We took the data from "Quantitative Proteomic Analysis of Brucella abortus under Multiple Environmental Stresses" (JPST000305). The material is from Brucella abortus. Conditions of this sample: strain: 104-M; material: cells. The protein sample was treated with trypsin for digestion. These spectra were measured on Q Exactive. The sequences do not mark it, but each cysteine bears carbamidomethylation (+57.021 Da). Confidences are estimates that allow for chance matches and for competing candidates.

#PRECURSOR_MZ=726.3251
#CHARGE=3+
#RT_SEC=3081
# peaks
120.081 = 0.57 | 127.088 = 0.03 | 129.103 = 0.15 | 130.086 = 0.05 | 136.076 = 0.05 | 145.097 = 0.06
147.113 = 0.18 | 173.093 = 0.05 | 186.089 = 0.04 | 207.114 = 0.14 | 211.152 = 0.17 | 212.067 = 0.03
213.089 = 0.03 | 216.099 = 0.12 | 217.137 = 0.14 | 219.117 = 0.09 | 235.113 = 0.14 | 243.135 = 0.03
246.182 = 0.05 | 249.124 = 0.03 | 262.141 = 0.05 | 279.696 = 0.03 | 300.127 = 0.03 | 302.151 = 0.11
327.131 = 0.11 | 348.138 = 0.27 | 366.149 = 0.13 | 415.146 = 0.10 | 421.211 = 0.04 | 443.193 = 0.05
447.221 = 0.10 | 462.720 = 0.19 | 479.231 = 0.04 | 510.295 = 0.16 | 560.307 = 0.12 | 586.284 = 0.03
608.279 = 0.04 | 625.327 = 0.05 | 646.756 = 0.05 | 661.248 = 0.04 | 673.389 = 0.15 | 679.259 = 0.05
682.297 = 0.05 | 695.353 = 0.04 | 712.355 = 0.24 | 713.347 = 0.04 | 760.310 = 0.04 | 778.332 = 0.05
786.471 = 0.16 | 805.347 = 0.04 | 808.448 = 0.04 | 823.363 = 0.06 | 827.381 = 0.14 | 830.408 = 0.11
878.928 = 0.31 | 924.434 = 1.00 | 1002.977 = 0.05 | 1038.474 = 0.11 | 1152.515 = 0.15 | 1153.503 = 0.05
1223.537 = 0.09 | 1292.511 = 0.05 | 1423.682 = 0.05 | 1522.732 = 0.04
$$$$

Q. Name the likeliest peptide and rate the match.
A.
1. FSMIESQMANNPDSDTYVK - 99%

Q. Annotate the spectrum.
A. {"924.434": "y8", "120.081": "Imm-F", "348.138": "b3-H2O", "712.355": "y6", "462.720": "y8++", "147.113": "y1", "510.295": "y4", "129.103": "y1-H2O", "1152.515": "y10", "207.114": "a2", "827.381": "y7", "366.149": "b3", "216.099": "internal SQ", "1038.474": "y9", "327.131": "internal NPD", "415.146": "internal PDSD", "1223.537": "y11", "823.363": "b7", "625.327": "y5", "130.086": "y1-NH3", "246.182": "y2", "679.259": "internal PDSDTY", "136.076": "Imm-Y", "186.089": "internal AN", "479.231": "b4", "608.279": "b5", "805.347": "b7-H2O", "243.135": "internal IE", "213.089": "internal PD"}

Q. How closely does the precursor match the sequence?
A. Calculation gives m/z 726.3224, hence an error of +3.8 ppm.

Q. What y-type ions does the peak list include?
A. y1, y2, y4, y5, y6, y7, y8, y9, y10 and y11.

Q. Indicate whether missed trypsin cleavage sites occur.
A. None were missed.

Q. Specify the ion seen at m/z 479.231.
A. The peak at m/z 479.231 is the ion b4, which here means the first 4 residues (FSMI), charge 1+.